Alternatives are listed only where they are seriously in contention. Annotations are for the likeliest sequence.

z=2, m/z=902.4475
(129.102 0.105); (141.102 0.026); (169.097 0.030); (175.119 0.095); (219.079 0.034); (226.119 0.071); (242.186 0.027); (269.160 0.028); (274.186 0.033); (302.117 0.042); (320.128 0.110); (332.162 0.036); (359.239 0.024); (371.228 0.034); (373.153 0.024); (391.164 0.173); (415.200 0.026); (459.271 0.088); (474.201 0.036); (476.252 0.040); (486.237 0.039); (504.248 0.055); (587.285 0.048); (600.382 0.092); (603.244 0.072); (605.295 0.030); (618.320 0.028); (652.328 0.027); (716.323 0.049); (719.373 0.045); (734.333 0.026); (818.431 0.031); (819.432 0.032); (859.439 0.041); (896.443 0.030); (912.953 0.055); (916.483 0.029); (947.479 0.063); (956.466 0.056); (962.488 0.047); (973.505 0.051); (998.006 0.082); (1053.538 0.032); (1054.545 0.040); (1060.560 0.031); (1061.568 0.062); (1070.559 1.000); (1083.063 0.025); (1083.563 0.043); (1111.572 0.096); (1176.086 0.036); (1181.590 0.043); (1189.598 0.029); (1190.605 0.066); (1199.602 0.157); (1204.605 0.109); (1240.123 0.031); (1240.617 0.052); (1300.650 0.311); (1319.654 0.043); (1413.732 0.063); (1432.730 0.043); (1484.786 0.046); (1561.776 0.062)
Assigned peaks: 175.119 = y1 +R; 359.239 = y3 +AL; 600.382 = y5 +LQ; 916.483 = y9; 973.505 = y10 +G; 1070.559 = y11 +P; 1199.602 = y12 +E; 1300.650 = y13 +T; 1413.732 = y14 +L; 320.128 = b3 +ATM[+15.9949]; 391.164 = b4 +A; 504.248 = b5 +L; 605.295 = b6 +T; 734.333 = b7 +E; 1053.538 = y11-NH3; 1181.590 = y12-H2O; 302.117 = b3-H2O; 373.153 = b4-H2O; 486.237 = b5-H2O; 587.285 = b6-H2O; 716.323 = b7-H2O; 476.252 = a5; 219.079 = int. M[+15.9949]A; 332.162 = int. M[+15.9949]AL; 1054.545 = y11-NH3 isotope
Best match: ATM[+15.9949]ALTEPGGGSDLQALR
Match probability: 99%
Modifications: oxidation on M3
Calculated mass: 1802.8833 Da
Intensity explained: 58%
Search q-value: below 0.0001
Organism: Frankia alni
Measured neutral mass: 1802.880 Da
Probable second peptide in the scan: LKELEEIEVTGGTEVR [z=2] - 242.186 = b2; 274.186 = y2; 371.228 = b3; 618.320 = y6; 818.431 = y8; 947.479 = y9; 1060.560 = y10; 1189.598 = y11

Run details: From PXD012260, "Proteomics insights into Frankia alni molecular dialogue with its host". The analysed material came from Frankia alni ACN14a. Conditions of this sample: strain: ACN14a. The proteins underwent trypsin digestion. Tandem mass spectra were obtained on Q Exactive.